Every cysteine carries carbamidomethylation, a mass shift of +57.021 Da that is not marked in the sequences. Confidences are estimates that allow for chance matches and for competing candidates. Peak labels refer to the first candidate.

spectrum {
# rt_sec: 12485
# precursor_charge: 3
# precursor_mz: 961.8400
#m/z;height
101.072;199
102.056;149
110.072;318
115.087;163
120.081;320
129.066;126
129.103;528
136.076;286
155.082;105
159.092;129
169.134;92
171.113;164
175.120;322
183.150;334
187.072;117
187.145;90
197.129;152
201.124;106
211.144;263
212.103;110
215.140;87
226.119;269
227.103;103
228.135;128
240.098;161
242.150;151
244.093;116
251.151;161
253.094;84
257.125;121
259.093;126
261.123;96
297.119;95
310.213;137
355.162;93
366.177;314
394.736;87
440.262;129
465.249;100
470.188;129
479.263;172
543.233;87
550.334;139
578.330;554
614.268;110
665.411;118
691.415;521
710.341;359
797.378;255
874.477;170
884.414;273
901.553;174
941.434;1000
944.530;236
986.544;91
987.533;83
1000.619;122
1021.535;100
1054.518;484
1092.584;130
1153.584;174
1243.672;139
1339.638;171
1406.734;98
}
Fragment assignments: y1+ +R at 175.120 | y6+ at 710.341 | y7+ +S at 797.378 | y8+ +S at 884.414 | y9+ +G at 941.434 | y10+ +L at 1054.518 | y11+ +V at 1153.584 | y13+ +GE at 1339.638 | b2+ +LH at 251.151 | b3+ +D at 366.177 | b4+ +L at 479.263 | b5+ +V at 578.330 | b6+ +L at 691.415 | b7++ +P at 394.736 | b8+ +L at 901.553 | b9+ +V at 1000.619 | a5+ at 550.334 | LG internal at 171.113 | LP-CO internal at 183.150 | GE internal at 187.072 | LP internal at 211.144 | VQ internal at 228.135 | HD internal at 253.094 | QQ internal at 257.125 | PY internal at 261.123 | VLP internal at 310.213 | HDLV internal at 465.249 | imm. Q at 101.072 | imm. E at 102.056 | imm. H at 110.072 | imm. Y at 136.076
Peptide matches:
  LHDLVLPLVMGVQQGEVLGSSPYTSSR picked at isotope +1 [80%]

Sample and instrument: Sample from Homo sapiens. Experimental condition: material: peripheral blood mononuclear cells; treatment: inflammatory stimulation plus dexamethasone; extract: nuclear proteins; method: Q Exactive LC-MS/MS. The protease here was trypsin. The fragmentation method was HCD.